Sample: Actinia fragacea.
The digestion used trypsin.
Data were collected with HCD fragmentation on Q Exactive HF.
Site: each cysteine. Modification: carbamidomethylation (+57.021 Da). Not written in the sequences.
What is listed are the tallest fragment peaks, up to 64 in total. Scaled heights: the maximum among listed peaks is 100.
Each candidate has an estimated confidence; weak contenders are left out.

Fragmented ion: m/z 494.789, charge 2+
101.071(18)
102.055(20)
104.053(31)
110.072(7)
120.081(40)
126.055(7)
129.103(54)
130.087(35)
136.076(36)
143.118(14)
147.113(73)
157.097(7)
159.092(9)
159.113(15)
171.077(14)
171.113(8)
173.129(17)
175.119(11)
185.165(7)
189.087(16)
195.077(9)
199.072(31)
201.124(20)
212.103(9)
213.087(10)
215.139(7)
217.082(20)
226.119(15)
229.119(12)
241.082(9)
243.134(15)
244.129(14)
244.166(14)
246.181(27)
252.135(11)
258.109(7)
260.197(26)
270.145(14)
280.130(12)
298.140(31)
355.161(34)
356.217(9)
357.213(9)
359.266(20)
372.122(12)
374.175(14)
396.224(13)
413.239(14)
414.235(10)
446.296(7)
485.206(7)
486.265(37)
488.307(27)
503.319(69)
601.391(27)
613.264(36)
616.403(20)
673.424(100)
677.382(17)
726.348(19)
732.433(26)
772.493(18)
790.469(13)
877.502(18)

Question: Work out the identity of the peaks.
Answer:
ion	m/z
a1	102.06
y1-H2O	129.10
y1-NH3	130.09
GL-CO internal	143.12
y1	147.11
VG internal	157.10
GL internal	171.11
a2	189.09
b2-H2O	199.07
b2	217.08
SVG-H2O internal	226.12
SVG internal	244.13
y2	260.20
b3-H2O	298.14
b4-H2O	355.16
SVGL internal	357.21
y3	359.27
y4	446.30
y5	503.32
y6	616.40
y7	673.42
y8	772.49

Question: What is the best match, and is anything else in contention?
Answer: ESVGLGSVIK
How sure: 99%